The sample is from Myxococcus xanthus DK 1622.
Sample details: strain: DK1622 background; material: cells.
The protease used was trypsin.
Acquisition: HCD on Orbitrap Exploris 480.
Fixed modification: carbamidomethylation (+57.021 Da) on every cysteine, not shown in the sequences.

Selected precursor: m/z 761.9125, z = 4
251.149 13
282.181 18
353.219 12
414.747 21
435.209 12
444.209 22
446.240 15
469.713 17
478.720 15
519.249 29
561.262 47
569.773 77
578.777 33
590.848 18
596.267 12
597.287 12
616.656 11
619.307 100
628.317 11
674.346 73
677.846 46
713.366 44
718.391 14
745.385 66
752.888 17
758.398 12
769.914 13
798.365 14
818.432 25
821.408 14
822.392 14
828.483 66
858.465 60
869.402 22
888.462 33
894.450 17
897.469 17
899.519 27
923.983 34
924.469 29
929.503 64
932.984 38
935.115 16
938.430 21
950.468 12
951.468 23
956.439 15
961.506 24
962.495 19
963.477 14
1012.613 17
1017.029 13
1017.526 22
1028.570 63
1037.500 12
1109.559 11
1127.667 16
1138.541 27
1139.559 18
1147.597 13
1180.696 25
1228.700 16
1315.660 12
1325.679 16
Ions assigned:
828.483	y_8
932.984	b_18^2
923.983	b_18-H2O^2
888.462	b_17-H2O^2
924.469	b_18-NH3^2
899.519	y_9
1180.696	y_12
818.432	b_15^2
1017.526	b_20^2 iso1
414.747	y_8^2
282.181	internal PAL
590.848	y_12^2
752.888	b_14-H2O^2
897.469	b_17^2
1012.613	y_10
1017.029	b_20^2
251.149	b_2
353.219	internal APAL
What it could be:
1. HISGEPFDVLRGDVIASAPALAPALLSEAK 0.60
2. other 0.40
Precursor neutral mass: 3043.621 Da